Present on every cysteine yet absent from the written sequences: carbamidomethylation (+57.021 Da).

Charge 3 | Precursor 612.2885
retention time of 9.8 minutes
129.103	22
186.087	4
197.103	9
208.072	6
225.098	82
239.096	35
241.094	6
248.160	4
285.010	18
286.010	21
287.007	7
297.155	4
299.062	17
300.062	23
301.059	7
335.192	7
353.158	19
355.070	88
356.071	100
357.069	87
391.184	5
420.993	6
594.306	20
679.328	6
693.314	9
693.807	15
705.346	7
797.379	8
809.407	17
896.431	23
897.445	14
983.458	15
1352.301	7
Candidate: SHQGEKNASSSQASTSTK
Estimated confidence: 0.99
Elemental formula: C71H119N25O32
Order not fixed by the main ion series: S1-H2, G4-N7, S11-Q12, A13-T15, T17-K18
Fragment matches:
225.098 b2
896.431 y9
129.103 y1-H2O
594.306 y6
353.158 b3
809.407 y8
983.458 y10
197.103 a2
797.379 y16-NH3++
705.346 y7-NH3
335.192 y3
391.184 b7++
248.160 y2

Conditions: Species: Homo sapiens. For digestion, trypsin was used. Which instrument and fragmentation? Q Exactive HF and HCD.